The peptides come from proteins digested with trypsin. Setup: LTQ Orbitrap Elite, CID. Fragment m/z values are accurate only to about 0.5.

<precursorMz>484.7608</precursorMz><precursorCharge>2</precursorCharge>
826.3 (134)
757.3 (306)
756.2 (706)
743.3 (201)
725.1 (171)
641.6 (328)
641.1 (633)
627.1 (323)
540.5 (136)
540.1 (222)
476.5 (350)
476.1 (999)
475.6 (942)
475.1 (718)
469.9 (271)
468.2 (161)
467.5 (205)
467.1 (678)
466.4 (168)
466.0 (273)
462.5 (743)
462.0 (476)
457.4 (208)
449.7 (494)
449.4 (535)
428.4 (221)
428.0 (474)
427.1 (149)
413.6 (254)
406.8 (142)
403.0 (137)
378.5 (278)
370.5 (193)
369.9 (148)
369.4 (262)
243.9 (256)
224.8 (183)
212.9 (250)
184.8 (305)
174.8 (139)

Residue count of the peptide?
It contains 8 residues.

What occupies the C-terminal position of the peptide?
Arginine, written R.

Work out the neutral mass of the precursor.
The m/z less the proton mass (1.00728), all multiplied by 2, is 967.507 Da.

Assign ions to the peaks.
174.8 y1 +R | 403.0 y3 +VE | 540.1 y4 +H | 627.1 y5 +S | 756.2 y6 +E | 378.5 y6 2+ | 428.0 y7 2+ +V | 212.9 b2 +LV | 184.8 a2 | 475.6 p-H2O 2+ | 757.3 y6 M+1

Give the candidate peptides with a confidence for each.
LVESHVER 99%

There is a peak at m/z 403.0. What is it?
The ion observed at m/z 403.0 is y3. It represents the last 3 residues (VER), charge 1+.

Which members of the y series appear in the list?
y1, y3, y4, y5, y6 and y7.